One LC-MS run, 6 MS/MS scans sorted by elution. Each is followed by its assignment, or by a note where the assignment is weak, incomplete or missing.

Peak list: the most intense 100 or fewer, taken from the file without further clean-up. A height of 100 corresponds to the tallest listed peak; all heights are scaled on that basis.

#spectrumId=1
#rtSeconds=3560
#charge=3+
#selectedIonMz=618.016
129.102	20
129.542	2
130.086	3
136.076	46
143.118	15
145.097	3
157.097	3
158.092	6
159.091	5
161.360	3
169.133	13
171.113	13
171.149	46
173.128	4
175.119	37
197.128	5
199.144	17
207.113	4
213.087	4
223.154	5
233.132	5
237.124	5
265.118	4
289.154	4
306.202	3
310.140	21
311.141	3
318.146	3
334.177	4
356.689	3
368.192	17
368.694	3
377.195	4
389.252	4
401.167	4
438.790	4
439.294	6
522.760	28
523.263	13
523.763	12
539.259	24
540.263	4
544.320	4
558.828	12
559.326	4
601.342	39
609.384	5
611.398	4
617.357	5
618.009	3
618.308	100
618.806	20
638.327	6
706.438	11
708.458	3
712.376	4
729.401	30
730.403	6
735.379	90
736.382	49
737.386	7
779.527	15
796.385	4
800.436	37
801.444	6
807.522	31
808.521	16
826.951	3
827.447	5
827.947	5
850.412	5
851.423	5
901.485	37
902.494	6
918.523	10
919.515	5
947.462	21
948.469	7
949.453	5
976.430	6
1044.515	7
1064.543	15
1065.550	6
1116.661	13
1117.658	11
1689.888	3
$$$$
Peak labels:
136.076 immonium Y
158.092 y1-NH3
169.133 PV-CO internal
171.149 a2
175.119 y1
197.128 PV internal
199.144 b2
213.087 PD internal
306.202 b5²⁺
310.140 PPD internal
311.141 PPD internal isotope
368.192 y6²⁺
368.694 y6²⁺ isotope
522.760 y9²⁺
523.263 y9²⁺ isotope
523.763 y9²⁺ 2nd isotope
539.259 y4
540.263 y4 isotope
558.828 b10²⁺
559.326 b10²⁺ isotope
611.398 b5
638.327 y5
708.458 b6
735.379 y6
736.382 y6 isotope
737.386 y6 2nd isotope
779.527 a7
807.522 b7
808.521 b7 isotope
826.951 y14²⁺
827.447 y14²⁺ isotope
827.947 y14²⁺ 2nd isotope
850.412 y7
947.462 y8
948.469 y8 isotope
1044.515 y9
1116.661 b10
1117.658 b10 isotope
Matches:
1. VVQKRPVPPDPVYNSR picked at isotope +1: very strong
Calculated monoisotopic mass: 1850.0163 Da
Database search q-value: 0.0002
Residues whose order the peaks leave open: Q3-R5, Y13-S15

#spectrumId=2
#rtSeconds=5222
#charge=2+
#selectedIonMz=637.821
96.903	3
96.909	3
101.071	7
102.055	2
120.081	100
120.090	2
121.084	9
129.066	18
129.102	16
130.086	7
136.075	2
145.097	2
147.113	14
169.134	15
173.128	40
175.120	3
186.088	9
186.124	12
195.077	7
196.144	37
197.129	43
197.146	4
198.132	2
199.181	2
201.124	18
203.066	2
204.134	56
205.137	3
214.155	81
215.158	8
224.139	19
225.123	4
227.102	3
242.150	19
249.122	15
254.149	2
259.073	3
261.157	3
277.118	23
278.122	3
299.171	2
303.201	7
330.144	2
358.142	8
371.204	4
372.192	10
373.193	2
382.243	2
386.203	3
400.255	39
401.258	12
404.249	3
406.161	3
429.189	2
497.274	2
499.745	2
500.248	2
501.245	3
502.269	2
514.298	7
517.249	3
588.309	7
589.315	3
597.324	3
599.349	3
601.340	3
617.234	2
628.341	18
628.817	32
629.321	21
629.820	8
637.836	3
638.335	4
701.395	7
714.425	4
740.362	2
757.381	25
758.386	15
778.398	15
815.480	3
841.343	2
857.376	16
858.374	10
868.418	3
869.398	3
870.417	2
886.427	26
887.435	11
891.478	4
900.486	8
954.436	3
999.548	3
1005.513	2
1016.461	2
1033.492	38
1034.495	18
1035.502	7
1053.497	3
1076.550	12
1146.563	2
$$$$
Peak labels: no ion series assigned
Matches: unknown

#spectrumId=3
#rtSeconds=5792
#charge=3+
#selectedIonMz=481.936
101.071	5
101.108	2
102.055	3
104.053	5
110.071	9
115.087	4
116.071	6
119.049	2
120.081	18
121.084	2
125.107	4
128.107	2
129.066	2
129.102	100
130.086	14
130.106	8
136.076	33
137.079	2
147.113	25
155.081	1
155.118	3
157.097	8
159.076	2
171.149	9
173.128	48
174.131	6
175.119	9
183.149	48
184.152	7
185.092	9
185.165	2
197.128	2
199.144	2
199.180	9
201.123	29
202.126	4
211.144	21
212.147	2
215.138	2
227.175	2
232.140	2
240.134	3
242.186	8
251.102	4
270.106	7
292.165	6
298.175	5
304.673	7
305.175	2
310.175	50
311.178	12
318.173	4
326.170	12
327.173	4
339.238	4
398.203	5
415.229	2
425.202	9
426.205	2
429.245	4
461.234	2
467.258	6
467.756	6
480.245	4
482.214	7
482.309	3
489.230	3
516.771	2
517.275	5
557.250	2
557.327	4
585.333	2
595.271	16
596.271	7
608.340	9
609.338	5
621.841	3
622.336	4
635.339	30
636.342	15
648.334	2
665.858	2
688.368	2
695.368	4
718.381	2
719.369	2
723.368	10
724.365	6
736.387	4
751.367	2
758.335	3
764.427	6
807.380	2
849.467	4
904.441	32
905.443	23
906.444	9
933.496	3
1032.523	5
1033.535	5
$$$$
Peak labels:
101.108 immonium K
129.102 y1-H2O
130.086 y1-NH3
130.106 y1-H2O isotope
136.076 immonium Y
137.079 immonium Y isotope
147.113 y1
173.128 a2
174.131 a2 isotope
201.123 b2
202.126 b2 isotope
270.106 PGD internal
292.165 y2-H2O
298.175 b3
310.175 y2
311.178 y2 isotope
318.173 y5²⁺
326.170 DPI internal
327.173 DPI internal isotope
339.238 PIK internal
398.203 KPGD internal
425.202 y3
426.205 y3 isotope
480.245 PGDPI internal
489.230 PIDY internal
516.771 y9²⁺
517.275 y9²⁺ isotope
595.271 PGDPID internal
596.271 PGDPID internal isotope
608.340 PIKPGD internal
609.338 PIKPGD internal isotope
621.841 y11²⁺
635.339 y5
636.342 y5 isotope
807.380 y7
904.441 y8
905.443 y8 isotope
906.444 y8 2nd isotope
1032.523 y9
1033.535 y9 isotope
Matches:
1. ISPIKPGDPIDYK picked at isotope +1: very strong
Calculated monoisotopic mass: 1441.7817 Da
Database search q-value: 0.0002
Residues whose order the peaks leave open: I1-S2, G7-D8, P9-I10

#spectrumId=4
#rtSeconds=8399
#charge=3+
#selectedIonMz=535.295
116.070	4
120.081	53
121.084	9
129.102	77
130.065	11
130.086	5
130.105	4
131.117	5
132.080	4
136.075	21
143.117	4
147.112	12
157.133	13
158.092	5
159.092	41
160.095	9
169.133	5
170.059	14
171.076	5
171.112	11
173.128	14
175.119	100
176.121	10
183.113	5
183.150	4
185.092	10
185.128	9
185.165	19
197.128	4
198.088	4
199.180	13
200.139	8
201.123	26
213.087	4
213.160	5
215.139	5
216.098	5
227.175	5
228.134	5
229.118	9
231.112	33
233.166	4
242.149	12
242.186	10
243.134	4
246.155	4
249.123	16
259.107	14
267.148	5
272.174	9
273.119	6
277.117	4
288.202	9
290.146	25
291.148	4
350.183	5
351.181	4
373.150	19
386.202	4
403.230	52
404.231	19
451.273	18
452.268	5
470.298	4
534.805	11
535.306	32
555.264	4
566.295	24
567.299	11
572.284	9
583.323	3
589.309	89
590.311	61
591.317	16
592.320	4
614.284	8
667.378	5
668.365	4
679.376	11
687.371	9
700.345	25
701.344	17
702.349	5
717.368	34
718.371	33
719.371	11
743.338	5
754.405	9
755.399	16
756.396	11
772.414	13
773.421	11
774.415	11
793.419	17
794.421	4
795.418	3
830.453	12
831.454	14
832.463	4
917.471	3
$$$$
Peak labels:
158.092 y1-NH3
159.092 immonium W
160.095 immonium W isotope
169.133 b3-H2O²⁺
173.128 SL-CO internal
175.119 y1
176.121 y1 isotope
183.113 SL-H2O internal
198.088 NT-H2O internal
201.123 SL internal
216.098 NT internal
229.118 LD internal
242.149 LQ internal
242.186 b2
273.119 y2-NH3
290.146 y2
291.148 y2 isotope
350.183 y5-H2O²⁺
386.202 y3-NH3
403.230 y3
404.231 y3 isotope
470.298 b4
572.284 y4-NH3
589.309 y4
590.311 y4 isotope
591.317 y4 2nd isotope
592.320 y4 3rd isotope
667.378 b6-H2O
668.365 b6-NH3
700.345 y5-NH3
701.344 y5-NH3 isotope
702.349 y5-NH3 2nd isotope
717.368 y5
718.371 y5 isotope
719.371 y5 2nd isotope
754.405 b7-H2O
755.399 b7-NH3
756.396 b7-NH3 isotope
772.414 b7
773.421 b7 isotope
830.453 y6
831.454 y6 isotope
832.463 y6 2nd isotope
Matches:
1. LKLDNTSLQWLDR picked at isotope +2: very strong
Calculated monoisotopic mass: 1600.8573 Da
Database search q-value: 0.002
Residues whose order the peaks leave open: L1-K2, L3-D4, N5-S7

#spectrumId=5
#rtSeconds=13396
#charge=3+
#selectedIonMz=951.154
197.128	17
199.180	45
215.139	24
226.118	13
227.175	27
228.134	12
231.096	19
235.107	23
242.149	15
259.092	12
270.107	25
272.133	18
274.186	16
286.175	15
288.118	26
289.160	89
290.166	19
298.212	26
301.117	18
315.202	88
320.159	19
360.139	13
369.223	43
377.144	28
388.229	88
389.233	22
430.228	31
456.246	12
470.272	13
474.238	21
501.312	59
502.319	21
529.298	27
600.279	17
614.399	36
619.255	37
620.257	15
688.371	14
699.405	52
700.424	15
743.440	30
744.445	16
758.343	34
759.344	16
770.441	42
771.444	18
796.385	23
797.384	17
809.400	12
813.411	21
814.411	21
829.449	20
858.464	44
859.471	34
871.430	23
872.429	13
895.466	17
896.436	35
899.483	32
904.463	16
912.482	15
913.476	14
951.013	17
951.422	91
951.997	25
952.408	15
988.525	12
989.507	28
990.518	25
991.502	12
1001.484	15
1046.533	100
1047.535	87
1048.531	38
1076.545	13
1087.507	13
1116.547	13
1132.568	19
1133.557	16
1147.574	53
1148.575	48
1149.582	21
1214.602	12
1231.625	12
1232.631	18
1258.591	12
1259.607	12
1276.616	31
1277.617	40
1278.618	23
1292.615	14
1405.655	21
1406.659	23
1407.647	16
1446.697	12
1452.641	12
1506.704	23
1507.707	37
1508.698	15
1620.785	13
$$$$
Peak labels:
270.107 b3-H2O
272.133 y2-NH3
288.118 b3
289.160 y2
290.166 y2 isotope
320.159 VYG internal
360.139 TEE internal
388.229 y3
389.233 y3 isotope
501.312 y4
502.319 y4 isotope
614.399 y5
743.440 y6
744.445 y6 isotope
796.385 b8-NH3
797.384 b8-NH3 isotope
813.411 b8
814.411 b8 isotope
858.464 y7
859.471 y7 isotope
912.482 b9
989.507 y8
990.518 y8 isotope
1046.533 y9
1047.535 y9 isotope
1048.531 y9 2nd isotope
1132.568 b11
1147.574 y10
1148.575 y10 isotope
1149.582 y10 2nd isotope
1214.602 b12-NH3
1231.625 b12
1232.631 b12 isotope
1258.591 y11-H2O
1276.616 y11
1277.617 y11 isotope
1278.618 y11 2nd isotope
1405.655 y12
1406.659 y12 isotope
1506.704 y13
1507.707 y13 isotope
Matches:
1. ATDLNQGIVYGVLTEETGMDELLVNR picked at isotope +1: strong
Calculated monoisotopic mass: 2849.4117 Da
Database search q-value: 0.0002
Residues whose order the peaks leave open: A1-D3, L4-I8, Y10-G11, N25-R26

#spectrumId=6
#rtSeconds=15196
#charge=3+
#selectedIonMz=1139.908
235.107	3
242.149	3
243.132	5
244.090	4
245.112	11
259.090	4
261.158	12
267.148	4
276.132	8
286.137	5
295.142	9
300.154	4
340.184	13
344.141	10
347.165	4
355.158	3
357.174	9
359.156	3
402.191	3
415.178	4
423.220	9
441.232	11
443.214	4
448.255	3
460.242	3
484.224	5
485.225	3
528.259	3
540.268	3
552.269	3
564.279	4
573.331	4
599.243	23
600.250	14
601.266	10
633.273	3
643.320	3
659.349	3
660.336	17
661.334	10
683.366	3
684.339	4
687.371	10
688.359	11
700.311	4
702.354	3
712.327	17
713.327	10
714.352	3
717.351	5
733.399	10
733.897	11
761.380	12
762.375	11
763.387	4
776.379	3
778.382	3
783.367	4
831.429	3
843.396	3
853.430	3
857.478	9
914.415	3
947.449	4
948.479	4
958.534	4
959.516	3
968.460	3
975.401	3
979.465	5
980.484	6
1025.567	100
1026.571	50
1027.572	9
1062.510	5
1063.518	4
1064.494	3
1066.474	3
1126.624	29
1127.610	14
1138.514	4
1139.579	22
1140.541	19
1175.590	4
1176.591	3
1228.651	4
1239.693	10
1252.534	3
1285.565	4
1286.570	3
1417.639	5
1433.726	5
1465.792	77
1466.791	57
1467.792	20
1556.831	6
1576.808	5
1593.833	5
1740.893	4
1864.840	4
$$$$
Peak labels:
242.149 AGL internal
286.137 LDG internal
300.154 LDA internal
340.184 PEL internal
344.141 b3
347.165 y3
355.158 QPE internal
415.178 b4
441.232 PELT internal
460.242 y4
573.331 y5
687.371 y6
733.399 y14²⁺
733.897 y14²⁺ isotope
857.478 y8
975.401 b10
1025.567 y10
1026.571 y10 isotope
1027.572 y10 2nd isotope
1063.518 y29³⁺
1126.624 y11
1239.693 y12
1465.792 y14
1466.791 y14 isotope
1467.792 y14 2nd isotope
1576.808 y15-NH3
1593.833 y15
Matches:
1. DLDANSGSSQFFFFLFQPELTPAGLNLLDGR picked at isotope +1: strong
Calculated monoisotopic mass: 3415.6725 Da
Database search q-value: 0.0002
Residues whose order the peaks leave open: D1-L2, N5-Q10, F11-F16, P18-E19, P22-A23, G24-L25, D29-R31

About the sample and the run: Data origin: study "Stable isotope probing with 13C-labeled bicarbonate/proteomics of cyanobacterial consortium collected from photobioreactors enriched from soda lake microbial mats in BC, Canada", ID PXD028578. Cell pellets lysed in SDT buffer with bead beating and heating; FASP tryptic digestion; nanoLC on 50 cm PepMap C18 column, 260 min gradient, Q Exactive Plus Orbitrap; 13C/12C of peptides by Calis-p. Sample details: organism: cyanobacterial consortium (Candidatus Phormidium alkaliphilum with heterotrophic bacteria); material: cell pellet; treatment: 13C-bicarbonate (2% 13C); setting: stirred photobioreactor, 16:8 h light:dark. Enzyme: trypsin. Which fragmentation method? HCD.